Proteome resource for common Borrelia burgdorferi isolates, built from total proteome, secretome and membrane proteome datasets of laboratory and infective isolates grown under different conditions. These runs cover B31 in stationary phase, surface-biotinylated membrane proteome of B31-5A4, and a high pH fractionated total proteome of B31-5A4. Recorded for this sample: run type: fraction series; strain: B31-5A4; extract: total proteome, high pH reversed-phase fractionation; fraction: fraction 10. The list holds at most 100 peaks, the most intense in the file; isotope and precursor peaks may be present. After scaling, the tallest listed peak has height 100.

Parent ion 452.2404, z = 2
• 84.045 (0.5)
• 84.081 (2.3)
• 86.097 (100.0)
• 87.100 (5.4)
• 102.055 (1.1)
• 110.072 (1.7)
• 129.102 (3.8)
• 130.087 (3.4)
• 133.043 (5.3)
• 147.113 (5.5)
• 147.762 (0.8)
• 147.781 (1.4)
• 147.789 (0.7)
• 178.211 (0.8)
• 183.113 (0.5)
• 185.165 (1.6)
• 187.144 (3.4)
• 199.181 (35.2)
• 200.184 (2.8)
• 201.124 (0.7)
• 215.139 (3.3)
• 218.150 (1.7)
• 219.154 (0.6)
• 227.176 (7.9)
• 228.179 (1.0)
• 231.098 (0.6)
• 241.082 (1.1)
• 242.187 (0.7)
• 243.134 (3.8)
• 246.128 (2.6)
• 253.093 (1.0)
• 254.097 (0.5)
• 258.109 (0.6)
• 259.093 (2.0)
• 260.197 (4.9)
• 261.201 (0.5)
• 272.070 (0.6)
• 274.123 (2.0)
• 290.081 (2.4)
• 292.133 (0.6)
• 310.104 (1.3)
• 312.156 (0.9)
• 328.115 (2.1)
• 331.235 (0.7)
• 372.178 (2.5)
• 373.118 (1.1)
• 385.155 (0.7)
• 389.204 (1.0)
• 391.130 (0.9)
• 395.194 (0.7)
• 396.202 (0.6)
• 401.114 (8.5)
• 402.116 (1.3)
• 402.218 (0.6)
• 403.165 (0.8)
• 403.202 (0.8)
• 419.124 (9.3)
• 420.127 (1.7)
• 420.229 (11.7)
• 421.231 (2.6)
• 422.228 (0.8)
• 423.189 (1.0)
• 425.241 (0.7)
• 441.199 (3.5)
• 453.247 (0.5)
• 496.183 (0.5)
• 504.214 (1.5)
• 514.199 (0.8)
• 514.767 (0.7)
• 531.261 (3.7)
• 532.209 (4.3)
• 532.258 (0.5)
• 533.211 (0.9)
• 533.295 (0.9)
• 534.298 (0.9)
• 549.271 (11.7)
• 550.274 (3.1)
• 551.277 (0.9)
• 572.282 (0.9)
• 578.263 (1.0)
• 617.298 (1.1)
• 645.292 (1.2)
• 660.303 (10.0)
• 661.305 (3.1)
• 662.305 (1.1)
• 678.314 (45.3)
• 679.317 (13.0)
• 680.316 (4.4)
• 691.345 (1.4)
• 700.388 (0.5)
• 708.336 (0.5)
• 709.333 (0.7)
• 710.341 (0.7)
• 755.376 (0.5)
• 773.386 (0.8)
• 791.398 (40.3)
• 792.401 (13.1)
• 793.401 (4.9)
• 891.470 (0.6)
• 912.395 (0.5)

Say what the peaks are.
ion	m/z
immonium L/I	86.097
y4	549.271
y3	420.229
y1	147.113
immonium L/I iso1	87.100
immonium C(cam)	133.043
y2	260.197
y1-H2O	129.102
y4-H2O	531.261
y1-NH3	130.087
y4 iso1	550.274
y3 iso1	421.231
immonium K-NH3	84.081
immonium E	102.055
y4 iso2	551.277
y3 iso2	422.228
y3-NH3	403.202
int(EC[Carbamidomethyl]L)	403.165
int(EC[Carbamidomethyl]L-H2O)	385.155
y2-H2O	242.187
y3-H2O	402.218
y2 iso1	261.201
y4-H2O iso1	532.258
immonium E-H2O	84.045

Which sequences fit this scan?
* [Acetyl]-GRVEC[Carbamidomethyl]LK (confidence 99%)

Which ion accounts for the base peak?
The identity of the m/z 86.097 peak is immonium L/I: the immonium ion of leucine or isoleucine.